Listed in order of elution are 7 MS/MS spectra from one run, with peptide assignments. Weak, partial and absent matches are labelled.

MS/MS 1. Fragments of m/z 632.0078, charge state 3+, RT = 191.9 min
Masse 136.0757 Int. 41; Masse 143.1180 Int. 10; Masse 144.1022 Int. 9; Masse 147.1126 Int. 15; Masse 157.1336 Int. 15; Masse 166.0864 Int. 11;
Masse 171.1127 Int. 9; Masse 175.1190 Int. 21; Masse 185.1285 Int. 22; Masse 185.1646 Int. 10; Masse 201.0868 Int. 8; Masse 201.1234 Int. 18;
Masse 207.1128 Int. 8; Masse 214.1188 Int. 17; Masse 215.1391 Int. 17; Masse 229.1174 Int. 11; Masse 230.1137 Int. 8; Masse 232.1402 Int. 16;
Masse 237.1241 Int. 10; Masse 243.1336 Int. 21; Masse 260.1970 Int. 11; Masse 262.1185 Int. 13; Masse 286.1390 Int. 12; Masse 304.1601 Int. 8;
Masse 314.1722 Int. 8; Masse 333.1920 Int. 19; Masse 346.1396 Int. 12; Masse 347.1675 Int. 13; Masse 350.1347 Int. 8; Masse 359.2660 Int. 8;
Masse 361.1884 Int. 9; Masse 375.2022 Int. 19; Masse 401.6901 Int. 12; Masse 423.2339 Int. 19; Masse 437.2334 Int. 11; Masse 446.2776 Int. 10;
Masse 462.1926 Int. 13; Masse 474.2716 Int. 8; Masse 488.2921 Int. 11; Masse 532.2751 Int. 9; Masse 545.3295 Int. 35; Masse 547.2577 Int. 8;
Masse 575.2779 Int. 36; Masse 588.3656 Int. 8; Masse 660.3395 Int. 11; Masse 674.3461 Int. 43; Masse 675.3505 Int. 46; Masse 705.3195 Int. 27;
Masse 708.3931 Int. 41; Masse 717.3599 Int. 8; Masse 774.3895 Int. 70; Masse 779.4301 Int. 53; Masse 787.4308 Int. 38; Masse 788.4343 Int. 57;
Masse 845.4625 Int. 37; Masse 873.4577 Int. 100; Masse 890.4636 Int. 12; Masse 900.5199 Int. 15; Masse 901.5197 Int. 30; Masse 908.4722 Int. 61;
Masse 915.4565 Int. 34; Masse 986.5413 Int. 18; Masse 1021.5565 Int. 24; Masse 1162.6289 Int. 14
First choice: unidentified
Observed mass: 1893.002 Da

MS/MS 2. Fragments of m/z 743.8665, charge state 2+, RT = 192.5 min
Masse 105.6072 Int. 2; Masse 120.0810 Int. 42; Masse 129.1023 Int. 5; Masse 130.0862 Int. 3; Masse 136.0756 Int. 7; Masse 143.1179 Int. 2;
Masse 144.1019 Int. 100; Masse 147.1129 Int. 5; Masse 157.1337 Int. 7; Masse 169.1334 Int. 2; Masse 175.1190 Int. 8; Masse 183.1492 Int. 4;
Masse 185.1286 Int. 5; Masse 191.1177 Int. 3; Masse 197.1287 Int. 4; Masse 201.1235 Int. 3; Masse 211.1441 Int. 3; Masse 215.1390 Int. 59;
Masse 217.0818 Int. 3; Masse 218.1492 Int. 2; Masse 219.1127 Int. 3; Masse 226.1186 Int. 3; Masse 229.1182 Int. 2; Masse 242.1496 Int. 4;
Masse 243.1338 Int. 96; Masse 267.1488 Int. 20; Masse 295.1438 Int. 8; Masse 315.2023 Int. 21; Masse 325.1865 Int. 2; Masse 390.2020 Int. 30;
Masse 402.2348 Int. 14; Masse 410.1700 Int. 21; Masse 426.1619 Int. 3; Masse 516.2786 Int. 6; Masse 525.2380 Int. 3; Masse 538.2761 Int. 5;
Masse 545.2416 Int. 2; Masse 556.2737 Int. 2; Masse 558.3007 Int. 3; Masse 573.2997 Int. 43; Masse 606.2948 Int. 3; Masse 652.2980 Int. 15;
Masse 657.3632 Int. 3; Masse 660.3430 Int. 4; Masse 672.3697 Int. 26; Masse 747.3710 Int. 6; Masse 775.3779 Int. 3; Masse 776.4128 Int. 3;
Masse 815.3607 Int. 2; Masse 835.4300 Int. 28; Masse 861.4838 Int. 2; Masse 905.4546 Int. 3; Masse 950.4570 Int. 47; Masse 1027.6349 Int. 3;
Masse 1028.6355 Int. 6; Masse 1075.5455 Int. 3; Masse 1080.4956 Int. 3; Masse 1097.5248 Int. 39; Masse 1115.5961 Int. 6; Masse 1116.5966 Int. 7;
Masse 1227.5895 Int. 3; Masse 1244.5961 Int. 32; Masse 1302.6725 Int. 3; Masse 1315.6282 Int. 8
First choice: [+42.0106]-LAYFDYVGNSPAK [more likely than not]
Observed mass: 1485.718 Da
Annotated peaks:
120.0810,imm. F
129.1023,y1-H2O
130.0862,y1-NH3
136.0756,imm. Y
147.1129,y1
201.1235,y2-NH3
218.1492,y2
315.2023,y3
390.2020,b3
402.2348,y4
516.2786,y5
525.2380,int(FDYV)
556.2737,y6-NH3
573.2997,y6
652.2980,b5
672.3697,y7
815.3607,b6
835.4300,y8
950.4570,y9
1080.4956,y10-NH3
1097.5248,y10

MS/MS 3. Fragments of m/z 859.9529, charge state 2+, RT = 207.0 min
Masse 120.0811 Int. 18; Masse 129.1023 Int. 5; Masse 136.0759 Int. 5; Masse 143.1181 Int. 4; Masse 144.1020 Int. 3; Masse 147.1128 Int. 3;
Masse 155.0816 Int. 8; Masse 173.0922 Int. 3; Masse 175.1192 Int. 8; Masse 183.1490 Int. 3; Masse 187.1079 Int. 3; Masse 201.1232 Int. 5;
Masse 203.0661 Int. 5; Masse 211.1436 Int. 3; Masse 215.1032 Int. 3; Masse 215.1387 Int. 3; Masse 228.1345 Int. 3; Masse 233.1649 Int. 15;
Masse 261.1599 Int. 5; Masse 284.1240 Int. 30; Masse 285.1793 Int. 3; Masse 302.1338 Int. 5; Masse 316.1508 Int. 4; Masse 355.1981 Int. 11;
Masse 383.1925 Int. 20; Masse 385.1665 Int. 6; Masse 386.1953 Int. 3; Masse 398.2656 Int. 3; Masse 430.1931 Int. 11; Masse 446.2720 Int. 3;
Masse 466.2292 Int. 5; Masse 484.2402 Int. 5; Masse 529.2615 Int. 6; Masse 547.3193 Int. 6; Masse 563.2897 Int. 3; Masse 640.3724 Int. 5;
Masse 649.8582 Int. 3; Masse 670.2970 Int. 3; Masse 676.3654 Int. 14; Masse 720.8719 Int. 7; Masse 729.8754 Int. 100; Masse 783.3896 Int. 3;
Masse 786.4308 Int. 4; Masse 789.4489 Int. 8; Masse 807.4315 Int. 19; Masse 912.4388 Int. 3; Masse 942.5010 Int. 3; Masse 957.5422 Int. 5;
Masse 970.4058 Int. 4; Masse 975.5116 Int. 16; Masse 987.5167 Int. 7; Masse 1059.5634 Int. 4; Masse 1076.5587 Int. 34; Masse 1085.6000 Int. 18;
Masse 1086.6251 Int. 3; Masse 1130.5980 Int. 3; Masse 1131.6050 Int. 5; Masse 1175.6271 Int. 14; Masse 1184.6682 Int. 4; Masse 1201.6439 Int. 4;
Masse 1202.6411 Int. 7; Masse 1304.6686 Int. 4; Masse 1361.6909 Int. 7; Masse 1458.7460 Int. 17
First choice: FLPGEVTS[+27.9949]AIETSLAR [highly likely]
Modified residues: formylation on S8
Intensity explained: 65%
Observed mass: 1717.891 Da
Annotated peaks:
120.0811,imm. F
155.0816,int(PG)
175.1192,y1
183.1490,int(LP-CO)
201.1232,int(VT)
211.1436,int(LP)
233.1649,a2
261.1599,b2
284.1240,int(PGE)
316.1508,int(VTS[+27.9949])
383.1925,int(PGEV)
446.2720,y4
484.2402,int(PGEVT)
547.3193,y5
676.3654,y6
720.8719,y14-H2O++
729.8754,y14++
789.4489,y7
912.4388,b9-H2O
975.5116,y9
1076.5587,y10
1175.6271,y11
1304.6686,y12
1361.6909,y13
1458.7460,y14

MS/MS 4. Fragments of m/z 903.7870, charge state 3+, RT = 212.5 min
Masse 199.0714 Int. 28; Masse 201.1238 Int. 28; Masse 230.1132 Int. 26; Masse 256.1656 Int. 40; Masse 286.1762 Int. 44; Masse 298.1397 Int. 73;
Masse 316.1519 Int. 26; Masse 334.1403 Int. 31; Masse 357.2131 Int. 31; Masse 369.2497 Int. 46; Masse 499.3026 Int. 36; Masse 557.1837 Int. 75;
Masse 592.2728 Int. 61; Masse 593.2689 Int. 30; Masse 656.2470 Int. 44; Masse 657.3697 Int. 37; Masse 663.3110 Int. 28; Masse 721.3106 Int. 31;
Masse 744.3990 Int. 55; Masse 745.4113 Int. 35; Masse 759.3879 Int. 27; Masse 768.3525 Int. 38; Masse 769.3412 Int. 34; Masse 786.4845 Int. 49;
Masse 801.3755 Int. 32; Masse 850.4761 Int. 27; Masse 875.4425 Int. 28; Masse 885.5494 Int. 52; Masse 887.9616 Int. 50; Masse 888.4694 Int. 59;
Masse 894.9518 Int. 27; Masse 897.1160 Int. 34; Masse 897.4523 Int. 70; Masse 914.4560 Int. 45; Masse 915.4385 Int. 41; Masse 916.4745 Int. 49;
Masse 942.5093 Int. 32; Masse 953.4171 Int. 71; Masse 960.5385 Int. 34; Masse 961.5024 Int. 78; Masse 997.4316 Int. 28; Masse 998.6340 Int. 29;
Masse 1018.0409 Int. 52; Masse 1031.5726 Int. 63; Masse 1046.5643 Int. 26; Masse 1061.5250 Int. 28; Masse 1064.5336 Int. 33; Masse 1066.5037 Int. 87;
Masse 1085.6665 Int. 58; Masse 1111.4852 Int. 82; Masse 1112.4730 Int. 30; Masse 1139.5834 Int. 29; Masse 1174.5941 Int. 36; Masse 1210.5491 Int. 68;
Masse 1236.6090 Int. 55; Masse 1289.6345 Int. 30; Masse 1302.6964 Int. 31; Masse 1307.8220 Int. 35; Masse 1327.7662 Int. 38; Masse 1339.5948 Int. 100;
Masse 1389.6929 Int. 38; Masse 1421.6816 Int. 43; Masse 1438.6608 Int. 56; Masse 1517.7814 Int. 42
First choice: QTGGDDVLFGTVTNGDVAEAIEAATKK selected as M+2 [highly likely]
Modified residues: none
Intensity explained: 27%
Observed mass: 2708.339 Da (M+2 peak)
Annotated peaks:
230.1132,b2
557.1837,b6-NH3
656.2470,b7-NH3
759.3879,y15++
768.3525,b8-H2O
769.3412,b8-NH3
887.9616,y18++
888.4694,y18++ isotope
897.1160,prec-H2O+++
897.4523,prec-NH3+++
960.5385,y9
961.5024,y19++
1018.0409,y20++
1031.5726,y10
1302.6964,y13
1517.7814,y15

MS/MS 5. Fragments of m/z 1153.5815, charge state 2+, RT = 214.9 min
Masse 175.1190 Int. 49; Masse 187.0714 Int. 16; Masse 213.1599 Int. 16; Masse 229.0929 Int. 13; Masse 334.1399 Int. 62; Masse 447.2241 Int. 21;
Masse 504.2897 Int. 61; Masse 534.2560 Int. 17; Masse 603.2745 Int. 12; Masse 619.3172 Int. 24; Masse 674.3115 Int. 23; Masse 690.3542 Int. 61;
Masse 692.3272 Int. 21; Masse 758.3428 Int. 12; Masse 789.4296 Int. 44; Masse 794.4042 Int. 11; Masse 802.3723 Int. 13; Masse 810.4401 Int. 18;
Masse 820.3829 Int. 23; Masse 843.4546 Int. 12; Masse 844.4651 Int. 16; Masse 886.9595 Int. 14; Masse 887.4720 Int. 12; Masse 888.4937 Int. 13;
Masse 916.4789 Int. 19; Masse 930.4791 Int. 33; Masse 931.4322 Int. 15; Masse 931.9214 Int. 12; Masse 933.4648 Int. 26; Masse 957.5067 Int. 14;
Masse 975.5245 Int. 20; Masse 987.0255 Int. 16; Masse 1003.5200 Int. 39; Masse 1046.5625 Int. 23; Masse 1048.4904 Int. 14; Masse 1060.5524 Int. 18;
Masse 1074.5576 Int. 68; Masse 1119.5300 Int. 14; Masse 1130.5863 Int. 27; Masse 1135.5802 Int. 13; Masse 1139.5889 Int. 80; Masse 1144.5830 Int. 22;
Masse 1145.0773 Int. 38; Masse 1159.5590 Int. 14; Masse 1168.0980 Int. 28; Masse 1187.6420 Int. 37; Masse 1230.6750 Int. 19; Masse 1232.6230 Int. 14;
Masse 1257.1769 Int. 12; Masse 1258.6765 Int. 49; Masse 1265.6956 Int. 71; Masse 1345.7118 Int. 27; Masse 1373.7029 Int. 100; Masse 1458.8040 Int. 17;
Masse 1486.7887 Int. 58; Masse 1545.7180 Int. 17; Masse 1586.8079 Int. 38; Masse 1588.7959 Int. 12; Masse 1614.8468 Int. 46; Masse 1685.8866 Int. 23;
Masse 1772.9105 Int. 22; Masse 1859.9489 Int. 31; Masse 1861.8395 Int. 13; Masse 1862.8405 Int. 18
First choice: GEFLSPGQIDALGAM[+15.9949]VAESNKR [less likely]; alternatively GEFLSP[+15.9949]GQIDALGAMVAESNKR [less likely]
The site of the modification is ambiguous.
Observed mass: 2305.148 Da
Annotated peaks (best match):
175.1190,y1
187.0714,b2
334.1399,b3
447.2241,b4
504.2897,y4
534.2560,b5
886.9595,y17++
930.4791,y18++
987.0255,y19++
1060.5524,y20++
1144.5830,prec-H2O++
1145.0773,prec-NH3++
1772.9105,y17
1859.9489,y18

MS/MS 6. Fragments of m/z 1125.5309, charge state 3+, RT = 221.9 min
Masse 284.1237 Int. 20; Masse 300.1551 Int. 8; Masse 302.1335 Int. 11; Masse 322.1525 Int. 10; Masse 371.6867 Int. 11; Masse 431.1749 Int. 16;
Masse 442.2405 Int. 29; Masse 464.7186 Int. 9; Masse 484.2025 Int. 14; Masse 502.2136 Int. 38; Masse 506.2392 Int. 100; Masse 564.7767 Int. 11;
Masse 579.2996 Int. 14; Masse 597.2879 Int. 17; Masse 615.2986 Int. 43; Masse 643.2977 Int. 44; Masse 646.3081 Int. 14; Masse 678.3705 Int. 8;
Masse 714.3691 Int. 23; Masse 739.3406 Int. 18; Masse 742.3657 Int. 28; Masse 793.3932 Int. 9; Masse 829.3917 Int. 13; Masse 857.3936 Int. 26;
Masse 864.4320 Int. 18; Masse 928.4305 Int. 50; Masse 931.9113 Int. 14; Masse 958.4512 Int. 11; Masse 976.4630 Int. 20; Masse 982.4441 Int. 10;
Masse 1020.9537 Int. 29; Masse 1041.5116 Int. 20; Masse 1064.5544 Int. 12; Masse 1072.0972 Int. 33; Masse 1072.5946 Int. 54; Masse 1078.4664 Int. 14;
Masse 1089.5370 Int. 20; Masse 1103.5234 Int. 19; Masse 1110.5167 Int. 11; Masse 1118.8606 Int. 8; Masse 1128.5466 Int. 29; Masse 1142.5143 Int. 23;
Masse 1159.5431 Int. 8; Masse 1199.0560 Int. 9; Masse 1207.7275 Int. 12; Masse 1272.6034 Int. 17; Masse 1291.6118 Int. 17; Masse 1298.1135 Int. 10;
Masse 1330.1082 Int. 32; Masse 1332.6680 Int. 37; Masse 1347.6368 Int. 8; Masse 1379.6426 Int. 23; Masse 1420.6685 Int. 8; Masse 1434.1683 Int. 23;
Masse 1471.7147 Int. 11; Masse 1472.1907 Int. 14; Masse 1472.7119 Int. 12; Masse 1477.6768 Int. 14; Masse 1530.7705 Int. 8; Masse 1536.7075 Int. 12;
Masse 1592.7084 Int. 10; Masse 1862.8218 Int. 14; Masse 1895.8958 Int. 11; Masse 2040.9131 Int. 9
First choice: DSVEALVDYMKDPTSYDGEYSIADVHPSLR selected as M+2 [about even]
Observed mass: 3373.571 Da (M+2 peak)
Annotated peaks:
284.1237,b3-H2O
300.1551,int(VEA)
302.1335,b3
322.1525,int(HPS)
431.1749,b4
484.2025,b5-H2O
502.2136,b5
597.2879,b6-H2O
615.2986,b6
714.3691,b7
829.3917,b8
1118.8606,prec-H2O+++
1272.6034,y22++
1330.1082,y23++
1379.6426,y24++
1471.7147,y26++

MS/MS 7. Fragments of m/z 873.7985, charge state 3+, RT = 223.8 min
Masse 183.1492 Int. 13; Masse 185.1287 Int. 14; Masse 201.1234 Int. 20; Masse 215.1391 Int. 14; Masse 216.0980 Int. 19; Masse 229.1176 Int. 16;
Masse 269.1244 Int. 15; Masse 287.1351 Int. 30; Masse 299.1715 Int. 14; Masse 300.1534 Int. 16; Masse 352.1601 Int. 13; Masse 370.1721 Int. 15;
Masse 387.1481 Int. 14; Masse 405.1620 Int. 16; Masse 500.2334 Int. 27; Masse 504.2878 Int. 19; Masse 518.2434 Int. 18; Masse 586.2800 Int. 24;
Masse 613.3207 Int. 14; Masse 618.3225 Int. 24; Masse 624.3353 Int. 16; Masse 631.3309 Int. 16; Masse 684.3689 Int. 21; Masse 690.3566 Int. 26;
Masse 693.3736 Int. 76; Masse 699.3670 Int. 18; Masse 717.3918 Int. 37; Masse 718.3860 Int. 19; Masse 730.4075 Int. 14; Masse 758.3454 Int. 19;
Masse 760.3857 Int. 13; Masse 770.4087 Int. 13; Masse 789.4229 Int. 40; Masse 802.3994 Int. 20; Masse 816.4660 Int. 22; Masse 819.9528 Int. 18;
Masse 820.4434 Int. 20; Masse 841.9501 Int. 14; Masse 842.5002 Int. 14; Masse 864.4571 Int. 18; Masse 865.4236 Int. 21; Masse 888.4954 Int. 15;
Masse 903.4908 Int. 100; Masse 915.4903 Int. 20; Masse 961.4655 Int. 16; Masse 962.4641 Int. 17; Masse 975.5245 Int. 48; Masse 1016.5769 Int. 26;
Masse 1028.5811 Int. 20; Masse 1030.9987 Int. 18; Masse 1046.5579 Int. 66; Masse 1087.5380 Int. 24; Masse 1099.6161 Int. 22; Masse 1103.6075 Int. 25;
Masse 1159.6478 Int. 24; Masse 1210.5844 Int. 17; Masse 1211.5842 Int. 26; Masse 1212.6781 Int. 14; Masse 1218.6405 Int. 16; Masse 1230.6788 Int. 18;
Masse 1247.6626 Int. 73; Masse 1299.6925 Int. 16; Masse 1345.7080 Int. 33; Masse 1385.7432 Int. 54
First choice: STDTIIFSASPIPGNTISVVNTIDR selected as M+1 [highly likely]
Modified residues: none
Intensity explained: 37%
Observed mass: 2618.374 Da (M+1 peak)
Annotated peaks:
269.1244,int(PGN)
370.1721,int(PGNT)
387.1481,b4-H2O
405.1620,b4
500.2334,b5-H2O
518.2434,b5
613.3207,b6-H2O
618.3225,y5
631.3309,b6
684.3689,y13-H2O++
693.3736,y13++
717.3918,y6
760.3857,b7-H2O
816.4660,y7
841.9501,y16++
865.4236,b8
903.4908,y8
1016.5769,y9
1099.6161,y10-H2O
1385.7432,y13

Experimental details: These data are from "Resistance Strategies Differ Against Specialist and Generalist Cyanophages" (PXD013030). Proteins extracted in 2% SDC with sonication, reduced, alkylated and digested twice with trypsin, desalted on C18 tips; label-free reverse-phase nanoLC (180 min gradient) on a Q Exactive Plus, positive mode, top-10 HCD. Sample details: organism: Synechococcus; treatment: cyanophage infection. Proteolysis: trypsin. Peptides were fragmented with HCD.